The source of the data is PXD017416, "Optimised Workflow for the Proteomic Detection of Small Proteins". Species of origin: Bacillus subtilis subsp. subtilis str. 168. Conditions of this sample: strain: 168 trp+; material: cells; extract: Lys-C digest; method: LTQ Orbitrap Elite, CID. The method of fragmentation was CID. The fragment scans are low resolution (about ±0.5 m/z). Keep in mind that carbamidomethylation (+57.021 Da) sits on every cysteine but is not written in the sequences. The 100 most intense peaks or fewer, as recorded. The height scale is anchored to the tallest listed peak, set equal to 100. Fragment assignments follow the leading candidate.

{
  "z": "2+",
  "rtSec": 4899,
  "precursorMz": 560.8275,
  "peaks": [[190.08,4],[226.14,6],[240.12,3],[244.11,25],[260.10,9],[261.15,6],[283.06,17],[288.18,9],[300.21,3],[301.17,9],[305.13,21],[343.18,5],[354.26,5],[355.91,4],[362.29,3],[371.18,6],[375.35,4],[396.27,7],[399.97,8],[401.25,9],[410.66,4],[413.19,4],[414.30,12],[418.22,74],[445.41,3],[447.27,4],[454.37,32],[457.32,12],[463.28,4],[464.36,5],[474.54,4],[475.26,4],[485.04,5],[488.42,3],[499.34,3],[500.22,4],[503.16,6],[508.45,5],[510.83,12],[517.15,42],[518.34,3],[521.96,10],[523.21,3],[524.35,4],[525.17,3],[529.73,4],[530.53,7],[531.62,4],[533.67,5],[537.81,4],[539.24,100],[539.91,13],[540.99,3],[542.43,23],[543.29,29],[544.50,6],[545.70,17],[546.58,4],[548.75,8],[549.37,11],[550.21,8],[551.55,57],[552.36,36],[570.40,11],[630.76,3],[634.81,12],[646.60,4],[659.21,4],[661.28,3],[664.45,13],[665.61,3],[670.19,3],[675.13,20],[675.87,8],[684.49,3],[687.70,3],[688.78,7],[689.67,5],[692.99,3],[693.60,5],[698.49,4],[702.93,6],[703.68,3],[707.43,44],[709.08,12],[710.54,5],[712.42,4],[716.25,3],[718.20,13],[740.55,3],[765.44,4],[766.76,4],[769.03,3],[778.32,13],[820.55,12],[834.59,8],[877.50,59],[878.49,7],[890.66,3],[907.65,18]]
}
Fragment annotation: 244.11 [y(2)], 343.18 [y(3)], 457.32 [y(4)], 570.40 [y(5)], 707.43 [y(6)], 820.55 [y(7)], 907.65 [y(8)], 454.37 [y(8)(2+)], 510.83 [y(9)(2+)], 301.17 [b(3)], 414.30 [b(4)], 664.45 [b(6)], 778.32 [b(7)], 877.50 [b(8)], 396.27 [b(4)-H2O], 551.55 [parent-H2O(2+)], 665.61 [b(6)+i], 878.49 [b(8)+i]
First choice: (carb)-GISLHLNVPK
ID confidence: fairly high
Monoisotopic mass: 1119.6400 Da
Error: +0.4 ppm
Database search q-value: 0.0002
Protein: Alkaline phosphatase synthesis sensor protein PhoR (phoR, P23545)
Organism: Bacillus subtilis